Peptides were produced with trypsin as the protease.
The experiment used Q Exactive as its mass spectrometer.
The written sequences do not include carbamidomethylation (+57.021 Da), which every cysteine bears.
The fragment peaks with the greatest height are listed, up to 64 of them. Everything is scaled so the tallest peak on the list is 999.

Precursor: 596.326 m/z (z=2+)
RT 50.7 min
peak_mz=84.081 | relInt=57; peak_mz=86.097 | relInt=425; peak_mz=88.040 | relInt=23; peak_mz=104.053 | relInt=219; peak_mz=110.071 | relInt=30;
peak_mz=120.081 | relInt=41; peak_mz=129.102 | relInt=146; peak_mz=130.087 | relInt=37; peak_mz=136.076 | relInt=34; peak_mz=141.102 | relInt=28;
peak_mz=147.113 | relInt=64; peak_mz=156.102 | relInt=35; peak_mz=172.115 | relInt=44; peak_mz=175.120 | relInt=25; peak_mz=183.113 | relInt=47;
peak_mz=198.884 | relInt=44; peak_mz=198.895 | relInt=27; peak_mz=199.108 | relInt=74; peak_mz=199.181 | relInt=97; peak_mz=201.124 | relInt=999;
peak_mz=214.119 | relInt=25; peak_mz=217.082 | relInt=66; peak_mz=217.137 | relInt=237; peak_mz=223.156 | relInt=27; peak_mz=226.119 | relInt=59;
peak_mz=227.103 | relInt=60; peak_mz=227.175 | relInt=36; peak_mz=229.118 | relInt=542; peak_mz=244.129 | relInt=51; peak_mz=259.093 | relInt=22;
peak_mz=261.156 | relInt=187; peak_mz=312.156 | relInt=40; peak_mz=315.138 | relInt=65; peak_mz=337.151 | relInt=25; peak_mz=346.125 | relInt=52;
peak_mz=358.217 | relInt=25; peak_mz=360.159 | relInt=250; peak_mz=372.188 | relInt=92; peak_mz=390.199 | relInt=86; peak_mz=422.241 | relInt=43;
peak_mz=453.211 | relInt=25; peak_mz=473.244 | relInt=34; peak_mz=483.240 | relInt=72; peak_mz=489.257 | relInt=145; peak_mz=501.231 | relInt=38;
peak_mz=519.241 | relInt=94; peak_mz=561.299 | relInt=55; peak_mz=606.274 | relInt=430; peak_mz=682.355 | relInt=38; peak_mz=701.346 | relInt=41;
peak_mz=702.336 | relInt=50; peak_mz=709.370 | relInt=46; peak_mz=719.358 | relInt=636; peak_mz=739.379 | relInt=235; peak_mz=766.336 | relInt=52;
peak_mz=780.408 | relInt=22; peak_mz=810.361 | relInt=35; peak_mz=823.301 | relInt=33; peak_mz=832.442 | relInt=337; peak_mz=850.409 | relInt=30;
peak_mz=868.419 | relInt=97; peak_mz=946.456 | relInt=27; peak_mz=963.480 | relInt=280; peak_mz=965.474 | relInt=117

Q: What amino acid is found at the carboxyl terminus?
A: Lysine, i.e. K.

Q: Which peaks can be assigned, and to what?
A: imm K-NH3 at 84.081, imm L/I at 86.097, imm F at 120.081, y_1-H2O at 129.102, y_1-NH3 at 130.087, imm Y at 136.076, y_1 at 147.113, a_2 at 199.181, y_2-NH3 at 201.124, b_2 at 227.175, y_4 at 422.241, y_9(2+) at 483.240, y_6 at 682.355, y_7 at 739.379, y_8-H2O at 850.409, y_8 at 868.419, y_9 at 965.474

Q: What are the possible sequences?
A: LLPEGPYGFAK (0.99)
Likely co-fragmented peptide: DIMILSEENK (2+, m/z 596.30): b_2 at 229.118, y_2 at 261.156, b_3 at 360.159, y_3 at 390.199, b_4 at 473.244, y_4 at 519.241, y_5 at 606.274, y_6 at 719.358, y_7 at 832.442, y_8 at 963.480